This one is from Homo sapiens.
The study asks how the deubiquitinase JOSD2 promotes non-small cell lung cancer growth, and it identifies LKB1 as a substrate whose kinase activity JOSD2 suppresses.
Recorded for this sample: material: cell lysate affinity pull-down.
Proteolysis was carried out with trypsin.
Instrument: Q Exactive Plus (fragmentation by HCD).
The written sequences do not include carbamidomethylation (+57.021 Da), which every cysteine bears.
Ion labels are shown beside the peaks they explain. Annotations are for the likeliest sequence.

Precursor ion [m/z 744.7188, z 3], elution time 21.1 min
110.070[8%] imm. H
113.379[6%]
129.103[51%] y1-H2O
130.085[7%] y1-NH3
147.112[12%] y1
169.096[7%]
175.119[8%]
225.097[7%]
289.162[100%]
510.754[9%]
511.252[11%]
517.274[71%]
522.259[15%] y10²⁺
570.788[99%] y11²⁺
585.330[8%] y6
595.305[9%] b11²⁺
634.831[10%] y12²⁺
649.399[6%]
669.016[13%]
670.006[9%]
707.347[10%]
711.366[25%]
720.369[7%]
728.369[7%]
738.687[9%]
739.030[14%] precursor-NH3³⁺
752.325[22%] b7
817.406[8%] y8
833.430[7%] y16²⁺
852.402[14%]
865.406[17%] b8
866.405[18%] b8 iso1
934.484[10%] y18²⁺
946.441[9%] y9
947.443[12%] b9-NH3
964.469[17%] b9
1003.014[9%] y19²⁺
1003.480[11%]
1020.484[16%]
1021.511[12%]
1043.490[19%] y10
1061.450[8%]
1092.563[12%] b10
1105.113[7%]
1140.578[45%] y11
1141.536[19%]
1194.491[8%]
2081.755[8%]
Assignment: INHSN[Deamidated]NAIVKPPEMTPQAAAK
Est. probability: 45%
Other possibilities: INHSNN[Deamidated]AIVKPPEMTPQAAAK - 35%; IN[Deamidated]HSNNAIVKPPEMTPQAAAK - 5%; none of these - 15%
Too few site-determining ions to place the modification firmly.
Species: Homo sapiens; Measured neutral mass: 2231.135 Da